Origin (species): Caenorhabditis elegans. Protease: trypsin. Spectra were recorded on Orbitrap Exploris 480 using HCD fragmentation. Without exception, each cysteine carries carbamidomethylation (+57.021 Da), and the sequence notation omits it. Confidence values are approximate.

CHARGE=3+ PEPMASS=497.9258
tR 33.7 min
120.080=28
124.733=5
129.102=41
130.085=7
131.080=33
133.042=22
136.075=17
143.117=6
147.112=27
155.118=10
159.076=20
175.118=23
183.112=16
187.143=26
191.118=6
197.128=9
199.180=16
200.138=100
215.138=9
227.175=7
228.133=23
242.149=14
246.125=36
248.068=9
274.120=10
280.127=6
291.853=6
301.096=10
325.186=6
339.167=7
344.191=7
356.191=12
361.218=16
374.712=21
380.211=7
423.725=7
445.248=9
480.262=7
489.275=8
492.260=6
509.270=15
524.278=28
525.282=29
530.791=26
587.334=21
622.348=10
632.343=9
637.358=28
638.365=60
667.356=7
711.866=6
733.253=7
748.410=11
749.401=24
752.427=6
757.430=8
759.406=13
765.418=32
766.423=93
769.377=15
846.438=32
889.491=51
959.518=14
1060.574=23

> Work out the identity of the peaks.
147.112 is y1 +K, 509.270 is y4 +QSF, 622.348 is y5 +I, 759.406 is y6 +H, 380.211 is y6++, 846.438 is y7 +S, 423.725 is y7++, 959.518 is y8 +I, 480.262 is y8++, 1060.574 is y9 +T, 530.791 is y9++, 587.334 is y10++ +I, 667.356 is y11++ +C, 159.076 is b2 +AS, 492.260 is b9++, 129.102 is y1-H2O, 130.085 is y1-NH3, 301.096 is b3-H2O, 131.080 is a2, 120.080 is imm F, 133.042 is imm C(cam)

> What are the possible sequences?
ASCITISHIQSFK (99%)

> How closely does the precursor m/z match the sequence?
Compared with the calculated m/z (497.9257), the error amounts to +0.3 ppm.

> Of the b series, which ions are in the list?
b2 and b9.

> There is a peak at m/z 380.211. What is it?
Ion: y6++. m/z: 380.211. Corresponds to the last 6 residues (HIQSFK), charge 2+.

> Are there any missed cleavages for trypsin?
There are none.